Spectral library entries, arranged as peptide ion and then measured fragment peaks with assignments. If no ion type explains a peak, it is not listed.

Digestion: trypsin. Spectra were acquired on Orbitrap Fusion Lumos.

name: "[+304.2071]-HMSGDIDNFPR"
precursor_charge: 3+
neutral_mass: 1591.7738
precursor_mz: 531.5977
mz: [110.07, 221.64, 255.14, 272.17, 305.21, 330.68, 414.28, 416.70, 419.24, 442.27, 533.28, 648.31, 761.39, 933.44, 1020.47]
intensity: [39, 33, 20, 16, 34, 15, 28, 54, 8, 100, 44, 28, 11, 23, 23]
label: ["immonium H", "b1²⁺", "y2-NH3", "y2", "cleaved tag", "b3²⁺", "a1", "b5²⁺", "y3", "b1", "y4", "y5", "y6", "y8", "y9"]
Confidence: 99%

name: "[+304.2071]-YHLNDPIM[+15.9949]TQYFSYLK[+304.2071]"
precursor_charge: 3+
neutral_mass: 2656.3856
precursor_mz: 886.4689
mz: [230.11, 303.17, 305.21, 358.18, 359.14, 359.71, 377.15, 416.74, 440.28, 451.32, 465.24, 468.28, 474.25, 522.77, 564.40, 570.31, 577.34, 579.32, 605.34, 652.83, 694.35, 703.36, 718.42, 727.47, 758.38, 767.38, 814.50, 832.46, 848.92, 930.46, 947.49, 957.46, 961.57, 1044.54, 1124.63, 1129.63, 1157.63, 1252.69, 1304.67, 1353.74]
intensity: [6, 9, 6, 11, 4, 4, 8, 10, 6, 64, 6, 16, 100, 49, 52, 4, 5, 37, 29, 41, 23, 16, 14, 26, 13, 14, 45, 17, 8, 3, 70, 3, 44, 4, 25, 5, 18, 5, 4, 8]
label: ["int(TQ)", "b2²⁺", "cleaved tag", "int(PIM[+15.9949])", "int(M[+15.9949]TQ-H2O)", "b3²⁺", "int(M[+15.9949]TQ)", "b4²⁺", "a1", "y1", "b5-H2O²⁺", "b1", "b5²⁺", "b6²⁺", "y2", "b7-H2O²⁺", "a2", "b7²⁺", "b2", "b8²⁺", "b9-H2O²⁺", "b9²⁺", "b3", "y3", "b10-H2O²⁺", "b10²⁺", "y4", "b4", "b11²⁺", "b5-NH3", "b5", "b13-NH3²⁺", "y5", "b6", "y6", "a7", "b7", "y7", "b8", "y8"]
Confidence: 99%

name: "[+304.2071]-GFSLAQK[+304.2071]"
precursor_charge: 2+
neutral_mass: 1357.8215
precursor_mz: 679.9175
mz: [120.08, 305.21, 362.24, 451.32, 481.31, 509.30, 562.35, 568.34, 578.32, 579.38, 596.34, 650.42, 671.40, 691.41, 709.42, 752.46, 763.50, 780.46, 850.53, 880.52, 908.51, 997.60]
intensity: [39, 29, 32, 100, 16, 33, 8, 8, 7, 46, 48, 63, 12, 11, 61, 6, 20, 65, 26, 7, 47, 8]
label: ["immonium F", "cleaved tag", "b1", "y1", "a2", "b2", "y2-NH3", "a3", "b3-H2O", "y2", "b3", "y3", "precursor-NH3²⁺", "b4-H2O", "b4", "a5", "y4", "b5", "y5", "a6", "b6", "y6"]
Confidence: 99%

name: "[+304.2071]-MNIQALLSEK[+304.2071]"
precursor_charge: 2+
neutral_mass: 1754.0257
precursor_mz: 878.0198
mz: [305.21, 356.19, 408.26, 436.25, 451.32, 522.30, 550.30, 580.36, 635.39, 649.38, 663.38, 667.39, 763.44, 780.48, 791.44, 834.48, 862.48, 869.02, 869.51, 893.56, 947.56, 964.60, 975.56, 1060.65, 1074.64, 1075.64, 1088.64, 1092.66, 1157.67, 1158.65, 1175.68, 1205.74, 1286.71, 1302.76, 1304.72, 1319.78]
intensity: [35, 4, 18, 67, 69, 9, 84, 30, 33, 6, 61, 91, 13, 64, 92, 7, 100, 14, 33, 43, 15, 52, 98, 5, 7, 16, 58, 37, 8, 5, 20, 14, 14, 5, 13, 22]
label: ["cleaved tag", "int(NIQ)", "a1", "b1", "y1", "a2", "b2", "y2", "a3", "y3-H2O", "b3", "y3", "y4-NH3", "y4", "b4", "a5", "b5", "precursor-H2O²⁺", "precursor-NH3²⁺", "y5", "a6", "y6", "b6", "a7", "y7-H2O", "y7-NH3", "b7", "y7", "b8-H2O", "b8-NH3", "b8", "y8", "b9-H2O", "y9-NH3", "b9", "y9"]
Confidence: 99%